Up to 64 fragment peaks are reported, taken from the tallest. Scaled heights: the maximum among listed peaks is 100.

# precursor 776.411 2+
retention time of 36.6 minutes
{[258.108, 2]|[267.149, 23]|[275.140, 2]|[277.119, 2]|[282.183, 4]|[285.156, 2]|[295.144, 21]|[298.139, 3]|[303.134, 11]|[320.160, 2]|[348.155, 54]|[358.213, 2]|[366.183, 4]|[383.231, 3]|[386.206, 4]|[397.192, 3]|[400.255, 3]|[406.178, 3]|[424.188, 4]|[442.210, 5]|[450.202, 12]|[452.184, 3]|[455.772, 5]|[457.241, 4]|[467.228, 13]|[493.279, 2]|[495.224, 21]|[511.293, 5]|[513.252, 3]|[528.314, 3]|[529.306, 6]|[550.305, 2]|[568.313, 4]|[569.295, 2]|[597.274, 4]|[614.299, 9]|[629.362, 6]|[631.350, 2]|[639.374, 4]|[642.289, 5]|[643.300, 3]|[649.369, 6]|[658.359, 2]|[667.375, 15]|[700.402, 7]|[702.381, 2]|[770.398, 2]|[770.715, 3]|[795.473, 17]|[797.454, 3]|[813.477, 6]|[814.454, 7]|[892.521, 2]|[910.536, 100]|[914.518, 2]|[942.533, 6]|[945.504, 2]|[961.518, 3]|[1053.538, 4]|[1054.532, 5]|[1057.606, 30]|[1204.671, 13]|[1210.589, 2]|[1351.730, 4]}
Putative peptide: AEFFFPLATQGVKP
Est. probability: 99%
PTMs: none
Intensity explained: 77%
Cleavages seen: 9 of 13
Source protein: Dipeptidyl-peptidase (MXAN_2498, Q1D9F6)
Location: 244-257
Peptide ends: one end was not made by the enzyme
Residues the ladder does not order: A1-E2, G11-P14
Assignments: 400.26 y4; 528.31 y5; 629.36 y6; 700.40 y7; 813.48 y8; 910.54 y9; 455.77 y9²⁺; 1057.61 y10; 529.31 y10²⁺; 1204.67 y11; 1351.73 y12; 348.16 b3; 495.22 b4; 642.29 b5; 383.23 y4-NH3; 795.47 y8-H2O; 892.52 y9-H2O; 667.38 y12-H2O²⁺; 320.16 a3; 467.23 a4; 614.30 a5; 267.15 internal FF-CO; 277.12 internal EF; 282.18 internal PLA; 285.16 internal QGV; 295.14 internal FF; 358.21 internal FPL; 386.21 internal TQGV; 406.18 internal EFF-H2O; 424.19 internal EFF; 442.21 internal FFF; 568.31 internal PLATQG

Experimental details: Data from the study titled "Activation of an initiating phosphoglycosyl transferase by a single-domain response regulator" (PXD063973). The analysed material came from Myxococcus xanthus DK 1622. Recorded for this sample: strain: DK1622 background; material: cells. Cleaved with trypsin. Spectra were acquired by HCD fragmentation; the instrument was Orbitrap Exploris 480.